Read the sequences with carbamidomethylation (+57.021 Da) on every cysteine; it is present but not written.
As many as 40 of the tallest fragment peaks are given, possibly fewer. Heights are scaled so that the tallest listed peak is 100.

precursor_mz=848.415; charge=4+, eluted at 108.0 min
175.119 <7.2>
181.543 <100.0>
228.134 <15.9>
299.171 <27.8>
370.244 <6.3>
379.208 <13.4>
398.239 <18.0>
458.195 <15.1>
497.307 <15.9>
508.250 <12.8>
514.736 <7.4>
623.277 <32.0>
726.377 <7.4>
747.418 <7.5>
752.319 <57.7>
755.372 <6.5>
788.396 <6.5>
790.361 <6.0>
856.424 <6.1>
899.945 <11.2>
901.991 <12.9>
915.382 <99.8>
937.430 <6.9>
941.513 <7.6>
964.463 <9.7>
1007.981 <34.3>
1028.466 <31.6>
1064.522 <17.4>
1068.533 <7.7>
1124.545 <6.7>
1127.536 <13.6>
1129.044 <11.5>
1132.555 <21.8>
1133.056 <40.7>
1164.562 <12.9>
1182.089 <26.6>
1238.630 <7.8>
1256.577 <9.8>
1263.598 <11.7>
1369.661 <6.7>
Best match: LNAVVNDFW[Trp->Kynurenin]AEISESVDKIEVLYEDEGFR, probability 0.85
Cleavages seen: 22 of 28
Neutral mass: 3389.631 Da
Peaks accounted for: 175.119 (y1+), 228.134 (b2+), 299.171 (b3+), 370.244 (a4+), 379.208 (y3+), 398.239 (b4+), 458.195 (y7++), 497.307 (b5+), 508.250 (y4+), 514.736 (y8++), 623.277 (y5+), 726.377 (b7+), 752.319 (y6+), 856.424 (y14++), 899.945 (y15++), 915.382 (y7+), 964.463 (y16++), 1007.981 (y17++), 1028.466 (y8+), 1064.522 (y18++), 1127.536 (y9+), 1129.044 (y19++), 1132.555 (b20++), 1133.056 (b20++ 13C), 1164.562 (y20++), 1182.089 (b21++), 1238.630 (b22++), 1256.577 (y10+), 1263.598 (b11+), 1369.661 (y11+)

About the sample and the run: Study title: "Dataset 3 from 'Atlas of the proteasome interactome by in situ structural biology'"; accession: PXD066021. The sample is from Homo sapiens. SDA in situ photo-crosslinking, streptavidin pulldown of RPN11-tagged proteasomes, TEV elution, digestion, peptide SEC then SCX fractionation, Orbitrap Eclipse with FAIMS and BoxCar acquisition. The sample: strain: HCT116; material: cells; genotype: RPN11 biotin-TEV tagged knock-in; treatment: in situ SDA UV crosslinking. The proteins were cleaved with trypsin. Measured on Orbitrap Eclipse.